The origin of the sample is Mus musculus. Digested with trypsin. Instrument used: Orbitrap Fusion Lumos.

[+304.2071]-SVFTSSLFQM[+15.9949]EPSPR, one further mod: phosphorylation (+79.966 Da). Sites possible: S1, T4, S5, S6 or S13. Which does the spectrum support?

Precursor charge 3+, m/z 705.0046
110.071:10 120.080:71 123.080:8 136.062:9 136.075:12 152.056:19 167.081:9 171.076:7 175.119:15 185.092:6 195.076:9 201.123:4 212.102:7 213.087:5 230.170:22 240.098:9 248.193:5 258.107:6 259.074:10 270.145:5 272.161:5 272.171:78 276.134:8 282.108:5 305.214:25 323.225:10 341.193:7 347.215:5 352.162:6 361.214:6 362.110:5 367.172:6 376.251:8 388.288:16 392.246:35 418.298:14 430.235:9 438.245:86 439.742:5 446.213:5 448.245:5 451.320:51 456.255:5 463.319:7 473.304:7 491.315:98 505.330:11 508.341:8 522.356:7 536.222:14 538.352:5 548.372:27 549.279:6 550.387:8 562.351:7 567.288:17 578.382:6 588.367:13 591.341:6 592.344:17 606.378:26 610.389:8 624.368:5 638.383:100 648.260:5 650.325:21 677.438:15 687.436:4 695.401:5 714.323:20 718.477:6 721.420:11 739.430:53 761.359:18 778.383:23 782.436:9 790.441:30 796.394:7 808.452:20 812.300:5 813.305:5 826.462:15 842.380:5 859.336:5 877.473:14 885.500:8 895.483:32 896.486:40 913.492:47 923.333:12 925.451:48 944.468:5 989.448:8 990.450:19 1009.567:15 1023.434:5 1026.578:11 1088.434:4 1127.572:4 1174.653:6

S13 accounts for y(4) at 536.222, b(6) at 913.492 and b(7) at 1026.578, which S6 cannot do. What is seen for y(4) at 536.222, b(5) at 826.462 and b(6) at 913.492 fits S13 and does not fit S5. Agreement with b(4) at 739.430, b(5) at 826.462 and b(6) at 913.492 is found for S13 but not for T4. S13 carries the modification: [+304.2071]-SVFTSSLFQM[+15.9949]EPS[+79.9663]PR.

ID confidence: high
Peak identities:
175.119: y(1)
272.171: y(2)
536.222: y(4)
812.300: y(6)
392.246: b(1)
491.315: b(2)
638.383: b(3)
739.430: b(4)
826.462: b(5)
913.492: b(6)
1026.578: b(7)
341.193: y(3)-H3PO4
438.245: y(4)-H3PO4
567.288: y(5)-H3PO4
714.323: y(6)-H3PO4
842.380: y(7)-H3PO4
923.333: y(7)-NH3
989.448: y(8)-H3PO4
1023.434: y(8)-CH4SO
473.304: b(2)-H2O
721.420: b(4)-H2O
808.452: b(5)-H2O
895.483: b(6)-H2O
463.319: a(2)
610.389: a(3)
885.500: a(6)
201.123: internal-SL
276.134: internal-FQ
362.110: internal-PS[+79.9663]P
120.080: F immonium
305.214: cleaved tag
813.305: y(6) M+1